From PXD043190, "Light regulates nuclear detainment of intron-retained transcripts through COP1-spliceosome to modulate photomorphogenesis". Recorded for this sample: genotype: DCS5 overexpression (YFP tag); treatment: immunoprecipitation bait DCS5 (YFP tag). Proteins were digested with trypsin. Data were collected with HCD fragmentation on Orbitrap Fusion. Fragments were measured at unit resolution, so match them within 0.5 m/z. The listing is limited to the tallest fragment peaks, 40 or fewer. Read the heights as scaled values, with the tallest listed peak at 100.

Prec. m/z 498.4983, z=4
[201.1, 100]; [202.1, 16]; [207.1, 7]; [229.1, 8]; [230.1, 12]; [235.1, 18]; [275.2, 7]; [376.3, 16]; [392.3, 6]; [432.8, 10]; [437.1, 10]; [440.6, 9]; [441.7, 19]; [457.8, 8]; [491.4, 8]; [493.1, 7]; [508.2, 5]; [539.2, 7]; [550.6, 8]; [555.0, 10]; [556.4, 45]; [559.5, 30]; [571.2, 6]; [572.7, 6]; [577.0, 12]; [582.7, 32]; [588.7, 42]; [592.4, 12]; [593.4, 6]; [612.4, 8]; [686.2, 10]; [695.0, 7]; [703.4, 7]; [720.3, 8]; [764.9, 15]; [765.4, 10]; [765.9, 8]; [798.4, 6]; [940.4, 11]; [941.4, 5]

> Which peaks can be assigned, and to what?
275.2 y2, 376.3 y3, 491.4 y4, 592.4 y5, 720.3 y6, 940.4 y8, 539.2 y9++, 582.7 y10++, 764.9 y14++, 556.4 y15+++, 588.7 y16+++, 229.1 b2, 457.8 b9++, 555.0 b11++, 703.4 y6-NH3, 201.1 a2, 593.4 y5 isotope, 941.4 y8 isotope

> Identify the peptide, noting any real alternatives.
DLPHGGHLSHGYQTDTKK
Confidence in the match: 99%